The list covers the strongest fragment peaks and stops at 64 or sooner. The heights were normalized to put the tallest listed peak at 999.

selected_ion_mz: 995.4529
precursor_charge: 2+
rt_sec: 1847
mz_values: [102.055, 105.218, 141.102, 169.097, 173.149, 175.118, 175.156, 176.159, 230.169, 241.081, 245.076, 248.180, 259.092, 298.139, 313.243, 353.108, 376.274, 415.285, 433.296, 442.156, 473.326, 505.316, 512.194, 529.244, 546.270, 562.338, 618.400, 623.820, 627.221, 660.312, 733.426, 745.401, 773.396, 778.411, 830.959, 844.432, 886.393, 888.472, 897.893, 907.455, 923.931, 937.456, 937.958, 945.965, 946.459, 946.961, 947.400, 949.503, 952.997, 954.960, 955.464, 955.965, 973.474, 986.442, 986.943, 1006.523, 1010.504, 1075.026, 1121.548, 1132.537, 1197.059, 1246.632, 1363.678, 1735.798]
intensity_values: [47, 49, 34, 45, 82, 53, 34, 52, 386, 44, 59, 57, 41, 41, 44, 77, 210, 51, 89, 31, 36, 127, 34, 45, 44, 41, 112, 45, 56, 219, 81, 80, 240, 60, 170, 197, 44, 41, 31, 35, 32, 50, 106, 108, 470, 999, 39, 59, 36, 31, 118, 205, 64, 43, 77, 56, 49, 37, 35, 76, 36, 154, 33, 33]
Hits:
- [TMT6plex]-S[Phospho]DDELDVESEEGK[TMT6plex] (prob. 0.95)
Calculated monoisotopic mass: 1988.8869 Da
Matched intensity: 45%
Backbone bonds with an ion: 9 of 12
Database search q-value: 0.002
Protein's organism: Danio rerio
Termini: one end was not made by the enzyme
Matched peaks:
immonium E 102.055
cleaved tag 230.169
y1 376.274
y2-H2O 415.285
y2 433.296
b2 512.194
b3-H3PO4 529.244
y3 562.338
b3 627.221
y5 778.411
b6-H3PO4 886.393
y6 907.455
parent-H3PO4²⁺ 946.459
parent-H3PO4²⁺ isotope 946.961
parent-H2O²⁺ 986.442
parent-NH3²⁺ 986.943
y7 1006.523
y8 1121.548
y10 1363.678

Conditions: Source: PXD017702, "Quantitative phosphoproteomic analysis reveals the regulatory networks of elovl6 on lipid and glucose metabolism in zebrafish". Sample organism: Danio rerio. Protease: trypsin. Instrument and fragmentation method: Q Exactive Plus, HCD.